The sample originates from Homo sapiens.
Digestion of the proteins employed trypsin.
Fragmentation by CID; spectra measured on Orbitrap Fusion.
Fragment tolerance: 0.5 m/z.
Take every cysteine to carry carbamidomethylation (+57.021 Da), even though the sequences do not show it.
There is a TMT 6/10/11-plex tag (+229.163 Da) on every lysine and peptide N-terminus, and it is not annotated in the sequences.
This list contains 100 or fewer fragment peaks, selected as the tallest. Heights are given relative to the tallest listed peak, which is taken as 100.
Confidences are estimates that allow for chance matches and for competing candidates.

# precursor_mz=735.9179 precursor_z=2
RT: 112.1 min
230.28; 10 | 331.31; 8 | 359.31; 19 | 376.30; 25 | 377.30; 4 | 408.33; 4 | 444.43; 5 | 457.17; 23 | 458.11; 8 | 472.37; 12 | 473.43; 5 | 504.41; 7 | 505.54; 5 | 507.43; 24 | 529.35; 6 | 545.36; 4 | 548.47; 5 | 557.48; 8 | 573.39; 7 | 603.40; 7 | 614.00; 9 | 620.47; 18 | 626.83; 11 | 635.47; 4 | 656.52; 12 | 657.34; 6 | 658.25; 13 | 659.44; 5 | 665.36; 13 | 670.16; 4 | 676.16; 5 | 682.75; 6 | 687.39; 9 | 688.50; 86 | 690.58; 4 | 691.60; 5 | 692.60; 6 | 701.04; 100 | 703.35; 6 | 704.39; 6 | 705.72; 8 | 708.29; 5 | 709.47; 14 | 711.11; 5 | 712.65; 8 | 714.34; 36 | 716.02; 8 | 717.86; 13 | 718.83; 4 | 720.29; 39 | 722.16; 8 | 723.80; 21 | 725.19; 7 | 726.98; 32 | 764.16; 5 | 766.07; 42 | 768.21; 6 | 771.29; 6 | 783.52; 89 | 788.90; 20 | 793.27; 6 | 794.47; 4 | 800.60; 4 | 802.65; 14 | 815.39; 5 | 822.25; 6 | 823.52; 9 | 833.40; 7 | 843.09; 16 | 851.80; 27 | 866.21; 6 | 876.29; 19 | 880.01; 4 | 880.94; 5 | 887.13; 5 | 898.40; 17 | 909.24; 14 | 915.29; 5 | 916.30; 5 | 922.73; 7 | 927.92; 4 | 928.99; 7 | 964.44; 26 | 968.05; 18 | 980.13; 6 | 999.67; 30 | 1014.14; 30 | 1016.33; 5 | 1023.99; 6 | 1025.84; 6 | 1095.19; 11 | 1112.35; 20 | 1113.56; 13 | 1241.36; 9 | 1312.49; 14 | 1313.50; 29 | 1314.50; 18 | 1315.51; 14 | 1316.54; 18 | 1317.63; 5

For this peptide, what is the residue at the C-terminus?
That is lysine (K).

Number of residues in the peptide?
The peptide has 8 residues.

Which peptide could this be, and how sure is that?
ELTDYLMK (99%)

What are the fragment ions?
| m/z | ion |
|---|---|
| 376.30 | y1 |
| 507.43 | y2 |
| 620.47 | y3 |
| 783.52 | y4 |
| 898.40 | y5 |
| 999.67 | y6 |
| 359.31 | b1 |
| 472.37 | b2 |
| 573.39 | b3 |
| 688.50 | b4 |
| 964.44 | b6 |
| 603.40 | y3-NH3 |
| 833.40 | b5-H2O |
| 331.31 | a1 |
| 444.43 | a2 |
| 545.36 | a3 |
| 823.52 | a5 |
| 726.98 | precursor-H2O++ |
| 377.30 | y1 iso1 |

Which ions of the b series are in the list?
b1, b2, b3, b4 and b6.